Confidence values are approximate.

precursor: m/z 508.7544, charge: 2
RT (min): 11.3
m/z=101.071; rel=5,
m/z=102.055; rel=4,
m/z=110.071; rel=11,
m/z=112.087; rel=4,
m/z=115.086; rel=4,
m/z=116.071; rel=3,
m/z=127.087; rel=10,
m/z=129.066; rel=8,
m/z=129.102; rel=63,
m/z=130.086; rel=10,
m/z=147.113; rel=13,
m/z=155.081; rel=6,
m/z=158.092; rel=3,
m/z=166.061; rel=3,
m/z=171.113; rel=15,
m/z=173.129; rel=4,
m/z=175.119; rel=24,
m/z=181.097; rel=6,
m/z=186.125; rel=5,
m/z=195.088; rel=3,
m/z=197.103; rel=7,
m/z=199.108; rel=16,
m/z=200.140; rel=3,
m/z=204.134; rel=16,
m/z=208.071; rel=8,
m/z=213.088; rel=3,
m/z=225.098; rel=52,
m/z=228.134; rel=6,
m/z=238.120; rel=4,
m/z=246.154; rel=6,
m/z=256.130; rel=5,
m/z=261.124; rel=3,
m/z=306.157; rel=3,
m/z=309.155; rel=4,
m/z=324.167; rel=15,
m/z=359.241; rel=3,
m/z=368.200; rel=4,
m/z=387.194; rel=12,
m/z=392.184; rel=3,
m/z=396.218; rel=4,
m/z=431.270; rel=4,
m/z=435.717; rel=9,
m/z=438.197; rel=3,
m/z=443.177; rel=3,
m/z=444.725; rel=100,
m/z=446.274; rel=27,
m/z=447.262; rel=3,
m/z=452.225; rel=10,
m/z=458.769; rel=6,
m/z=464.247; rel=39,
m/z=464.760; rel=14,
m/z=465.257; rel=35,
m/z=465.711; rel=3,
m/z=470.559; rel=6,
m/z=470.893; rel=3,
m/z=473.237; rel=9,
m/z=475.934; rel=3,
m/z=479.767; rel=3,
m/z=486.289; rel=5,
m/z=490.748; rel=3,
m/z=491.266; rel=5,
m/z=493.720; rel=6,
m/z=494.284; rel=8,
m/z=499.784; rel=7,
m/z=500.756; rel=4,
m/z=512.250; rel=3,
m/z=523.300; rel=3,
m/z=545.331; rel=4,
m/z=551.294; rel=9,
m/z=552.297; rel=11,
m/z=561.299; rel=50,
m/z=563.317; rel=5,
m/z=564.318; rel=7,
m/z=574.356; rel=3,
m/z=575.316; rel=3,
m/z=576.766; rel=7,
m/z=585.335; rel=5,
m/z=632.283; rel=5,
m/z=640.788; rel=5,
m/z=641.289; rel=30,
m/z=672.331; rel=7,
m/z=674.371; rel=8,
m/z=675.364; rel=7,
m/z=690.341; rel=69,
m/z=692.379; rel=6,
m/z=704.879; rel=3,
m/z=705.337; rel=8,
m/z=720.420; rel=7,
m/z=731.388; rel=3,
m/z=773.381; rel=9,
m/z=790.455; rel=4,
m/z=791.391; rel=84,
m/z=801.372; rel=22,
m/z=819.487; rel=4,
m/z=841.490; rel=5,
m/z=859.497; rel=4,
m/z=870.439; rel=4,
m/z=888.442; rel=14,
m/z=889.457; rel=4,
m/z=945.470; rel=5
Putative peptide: AGPTEDSIAR
Est. probability: 0.99
Could also be: none
PTMs: none; Molecular formula: C41H69N13O17; Calculated mass: 1015.4934 Da; Error: +0.8 ppm; Bonds covered: 9 of 9; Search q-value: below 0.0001; Species: Akkermansia muciniphila
Interpreted peaks: 444.725 [y8^2+], 791.391 [y7], 690.341 [y6], 561.299 [y5], 446.274 [y4], 175.119 [y1], 199.108 [internal PT], 171.113 [internal PT-CO], 888.442 [y8], 387.194 [y7-H2O^2+], 127.087 [internal GP-CO], 773.381 [y7-H2O], 435.717 [y8-H2O^2+], 473.237 [y9^2+], 129.066 [b2], 672.331 [y6-H2O], 155.081 [internal GP], 246.154 [y2], 181.097 [internal PT-H2O], 945.470 [y9], 256.130 [internal GPT], 101.071 [a2], 102.055 [immonium E], 238.120 [internal GPT-H2O], 309.155 [b4-H2O], 870.439 [y8-H2O], 112.087 [immonium R-NH3], 443.177 [internal PTED], 158.092 [y1-NH3], 359.241 [y3], 438.197 [b5-H2O]

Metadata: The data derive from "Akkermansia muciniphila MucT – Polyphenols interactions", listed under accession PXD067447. This one is from Akkermansia muciniphila ATCC BAA-835. Conditions of this sample: strain: MucT (ATCC BAA-835); material: cells; medium: basal medium; treatment: vehicle control; time: 21 h. The digestion used trypsin. Instrument: Orbitrap Exploris 480 (fragmentation by HCD).